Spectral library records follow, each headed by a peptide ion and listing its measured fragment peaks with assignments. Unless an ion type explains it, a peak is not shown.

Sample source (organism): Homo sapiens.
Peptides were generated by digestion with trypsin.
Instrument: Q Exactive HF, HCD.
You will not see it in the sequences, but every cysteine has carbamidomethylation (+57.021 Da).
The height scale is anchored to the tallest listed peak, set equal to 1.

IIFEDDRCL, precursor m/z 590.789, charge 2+
  120.081 0.51 Imm-F
  133.043 0.10 Imm-C(cam)
  199.181 0.79 a2
  227.175 0.24 b2
  292.131 0.03 y2
  448.233 0.13 y3
  563.261 0.24 y4
  678.288 0.25 y5
  789.319 0.03 y6-H2O
  807.331 0.22 y6
  954.398 1.00 y7
  1067.481 0.11 y8
Estimated confidence: 99%